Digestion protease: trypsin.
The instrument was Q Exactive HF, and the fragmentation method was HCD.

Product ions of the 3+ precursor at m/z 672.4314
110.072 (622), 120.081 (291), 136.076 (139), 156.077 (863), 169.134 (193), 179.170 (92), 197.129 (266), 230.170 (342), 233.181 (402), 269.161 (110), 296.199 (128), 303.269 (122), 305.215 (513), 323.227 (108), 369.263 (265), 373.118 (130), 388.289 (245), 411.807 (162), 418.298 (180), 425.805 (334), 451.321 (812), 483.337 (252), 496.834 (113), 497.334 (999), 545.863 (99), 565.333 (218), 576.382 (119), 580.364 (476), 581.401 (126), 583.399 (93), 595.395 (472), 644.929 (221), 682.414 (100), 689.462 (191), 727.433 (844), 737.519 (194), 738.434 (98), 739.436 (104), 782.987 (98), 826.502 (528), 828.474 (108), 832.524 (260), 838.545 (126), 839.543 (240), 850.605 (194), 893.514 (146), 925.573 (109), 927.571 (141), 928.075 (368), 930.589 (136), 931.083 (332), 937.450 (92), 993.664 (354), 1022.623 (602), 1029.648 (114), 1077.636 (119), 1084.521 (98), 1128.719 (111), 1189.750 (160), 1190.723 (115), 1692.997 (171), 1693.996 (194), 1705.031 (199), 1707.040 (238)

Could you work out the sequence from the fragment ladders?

The precursor ion (m/z 672.4314, charge 3+) has a neutral mass of 2014.272 Da.

y ladder, starting at 19.018 for water plus a proton, read from the C-terminus:
y1 451.321: +432.303 = K(+304.21)
y2 580.364: +129.043 = E
y3 727.433: +147.069 = F
y4 826.502: +99.069 = V
y5 925.573: +99.071 = V
y6 1022.623: +97.050 = P
What remains between the final y ion and the whole peptide (MH+)? 992.66 = an unassigned stretch

b ions, from the N-terminus, starting at a proton (1.007):
b1 737.519: +736.512 = K(+304.21) with the terminal +304.21
b2 850.605: +113.086 = L/I
b3 993.664: +143.059 = E(+14.02)

Answer: the peptide is (+304.21)-K(+304.21)LE(+14.02)PVVFEK(+304.21), with calculated mass 2014.265 Da. These steps cannot tell L from I.

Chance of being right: 90%
Matched peaks: F immonium = 120.08, PV-CO internal = 169.13, PV internal = 197.13, PVV internal = 296.20, tag ion = 305.22, b1^2 = 369.26, b2^2 = 425.81, y1 = 451.32, b3^2 = 497.33, b4^2 = 545.86, y2 = 580.36, b5^2 = 595.40, b6^2 = 644.93, y3 = 727.43, b1 = 737.52, b8^2 = 782.99, y4 = 826.50, b2 = 850.61, y5 = 925.57, b3 = 993.66, y6 = 1022.62